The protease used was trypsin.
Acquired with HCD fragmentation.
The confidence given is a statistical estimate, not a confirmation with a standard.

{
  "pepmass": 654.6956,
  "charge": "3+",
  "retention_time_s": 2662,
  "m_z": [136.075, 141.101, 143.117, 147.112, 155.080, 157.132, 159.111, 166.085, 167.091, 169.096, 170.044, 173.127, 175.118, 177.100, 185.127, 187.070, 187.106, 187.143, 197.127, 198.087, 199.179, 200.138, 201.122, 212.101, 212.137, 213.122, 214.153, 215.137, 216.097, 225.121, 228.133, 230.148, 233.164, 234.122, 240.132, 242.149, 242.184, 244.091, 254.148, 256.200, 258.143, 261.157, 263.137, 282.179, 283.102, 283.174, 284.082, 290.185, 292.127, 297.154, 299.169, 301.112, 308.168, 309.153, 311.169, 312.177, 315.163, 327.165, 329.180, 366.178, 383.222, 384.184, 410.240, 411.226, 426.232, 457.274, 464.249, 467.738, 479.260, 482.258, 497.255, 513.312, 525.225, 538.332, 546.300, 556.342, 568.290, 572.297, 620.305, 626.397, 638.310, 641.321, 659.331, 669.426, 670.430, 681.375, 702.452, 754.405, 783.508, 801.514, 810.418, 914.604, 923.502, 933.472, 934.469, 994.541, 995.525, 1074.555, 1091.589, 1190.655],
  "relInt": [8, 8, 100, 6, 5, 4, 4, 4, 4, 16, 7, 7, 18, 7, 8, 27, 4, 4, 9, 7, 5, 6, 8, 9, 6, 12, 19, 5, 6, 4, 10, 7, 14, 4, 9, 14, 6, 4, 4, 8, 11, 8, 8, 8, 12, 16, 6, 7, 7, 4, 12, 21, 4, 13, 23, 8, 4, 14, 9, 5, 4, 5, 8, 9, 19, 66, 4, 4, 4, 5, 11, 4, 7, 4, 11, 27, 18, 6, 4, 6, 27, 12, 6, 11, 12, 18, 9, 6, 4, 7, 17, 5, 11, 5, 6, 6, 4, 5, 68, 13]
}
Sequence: [+57.0215]-ISSVQSIVPALEIANAHR - likely
Measured neutral mass: 1961.065 Da
What each peak is:
m/z 143.12: a1
m/z 1091.59: y10
m/z 311.17: internal-QSI-H2O
m/z 426.23: b4-H2O
m/z 175.12: y1
m/z 568.29: y5
m/z 681.38: y6
m/z 810.42: y7
m/z 327.17: b3-H2O
m/z 1190.66: y11
m/z 299.17: internal-IAN
m/z 641.32: b6-H2O
m/z 497.26: y4
m/z 258.14: b2
m/z 546.30: y10 2+
m/z 923.50: y8
m/z 240.13: b2-H2O
m/z 329.18: internal-QSI
m/z 282.18: internal-PAL
m/z 312.18: y2
m/z 230.15: a2
m/z 994.54: y9
m/z 659.33: b6
m/z 572.30: b5
m/z 754.41: b7-H2O
m/z 1074.56: y10-NH3
m/z 315.16: internal-SVQ
m/z 297.15: internal-SVQ-H2O